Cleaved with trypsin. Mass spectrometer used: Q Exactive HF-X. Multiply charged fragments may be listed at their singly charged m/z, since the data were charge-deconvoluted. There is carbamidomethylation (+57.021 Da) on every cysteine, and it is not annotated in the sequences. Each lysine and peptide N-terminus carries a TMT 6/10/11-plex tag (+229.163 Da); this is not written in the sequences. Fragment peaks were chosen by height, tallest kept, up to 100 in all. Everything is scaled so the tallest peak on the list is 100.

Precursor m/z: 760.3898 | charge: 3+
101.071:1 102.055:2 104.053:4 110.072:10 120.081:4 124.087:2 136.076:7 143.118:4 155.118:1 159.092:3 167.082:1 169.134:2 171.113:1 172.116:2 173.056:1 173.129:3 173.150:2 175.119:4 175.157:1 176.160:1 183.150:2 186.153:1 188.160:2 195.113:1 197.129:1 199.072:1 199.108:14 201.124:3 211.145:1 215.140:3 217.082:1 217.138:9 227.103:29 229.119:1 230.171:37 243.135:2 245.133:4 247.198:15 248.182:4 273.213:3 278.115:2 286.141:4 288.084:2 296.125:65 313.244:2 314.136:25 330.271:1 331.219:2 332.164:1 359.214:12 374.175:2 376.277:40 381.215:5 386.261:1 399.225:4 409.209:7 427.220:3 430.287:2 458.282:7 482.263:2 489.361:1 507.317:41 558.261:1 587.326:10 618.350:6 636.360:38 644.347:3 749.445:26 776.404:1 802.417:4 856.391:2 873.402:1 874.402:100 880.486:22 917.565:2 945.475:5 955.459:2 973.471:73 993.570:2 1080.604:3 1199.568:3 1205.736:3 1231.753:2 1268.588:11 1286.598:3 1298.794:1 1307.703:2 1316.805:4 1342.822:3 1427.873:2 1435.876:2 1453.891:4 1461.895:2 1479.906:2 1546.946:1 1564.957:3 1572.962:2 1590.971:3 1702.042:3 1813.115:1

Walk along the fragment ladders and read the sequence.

Neutral precursor mass: 2278.148 Da, from m/z 760.3898 at charge 3+.

Here is the y series, read from the C-terminus and starting from water plus a proton (19.018):
y1 376.277: +357.259 = K(+229.16)
y2 507.317: +131.040 = M
y3 636.360: +129.043 = E
y4 749.445: +113.085 = L/I
y5 880.486: +131.041 = M
y6 993.570: +113.084 = L/I
y7 1080.604: +87.034 = S
From the end of the y ladder to the whole peptide (MH+): 1198.55 = unidentified residues

Here is the b series, read from the N-terminus and starting from a proton (1.007):
b1 359.214: +358.207 = E with the terminal +229.16
b2 458.282: +99.068 = V
b3 587.326: +129.044 = E
b4 644.347: +57.021 = G
b6 874.402: +230.055 = a gap consistent with D + D
b7 973.471: +99.069 = V
b9 1199.568: +226.097 = a mass that would fit E + P
b10 1286.598: +87.030 = S

These singly charged ions give only part of the sequence: EVEG<230.055>V<226.097>SLMLEMK. Read L as L or I.

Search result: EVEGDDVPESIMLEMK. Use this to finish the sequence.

Gap 230.055 -> DD (230.054)
Gap 226.097 -> PE (226.095)
Its calculated mass is 2278.148 Da, and the precursor gives 2278.148.

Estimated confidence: 99%
Peaks accounted for:
| m/z | ion |
|---|---|
| 376.277 | y1 |
| 507.317 | y2 |
| 636.360 | y3 |
| 749.445 | y4 |
| 880.486 | y5 |
| 993.570 | y6 |
| 1080.604 | y7 |
| 359.214 | b1 |
| 458.282 | b2 |
| 587.326 | b3 |
| 644.347 | b4 |
| 874.402 | b6 |
| 973.471 | b7 |
| 1199.568 | b9 |
| 1286.598 | b10 |
| 618.350 | y3-H2O |
| 856.391 | b6-H2O |
| 955.459 | b7-H2O |
| 1268.588 | b10-H2O |
| 331.219 | a1 |
| 430.287 | a2 |
| 945.475 | a7 |
| 169.134 | internal-VP-CO |
| 173.056 | internal-GD |
| 173.129 | internal-SI-CO |
| 197.129 | internal-VP |
| 199.072 | internal-ES-H2O |
| 199.108 | internal-PE-CO |
| 201.124 | internal-SI |
| 215.140 | internal-LE-CO |
| 217.082 | internal-ES |
| 217.138 | internal-IM-CO |
| 227.103 | internal-PE |
| 229.119 | internal-VE |
| 243.135 | internal-LE |
| 245.133 | internal-IM |
| 286.141 | internal-VEG |
| 288.084 | internal-GDD |
| 296.125 | internal-PES-H2O |
| 314.136 | internal-PES |
| 332.164 | internal-SIM |
| 374.175 | internal-MLE |
| 427.220 | internal-PESI |
| 558.261 | internal-PESIM |
| 102.055 | immonium E |
| 104.053 | immonium M |
| 230.171 | tag ion |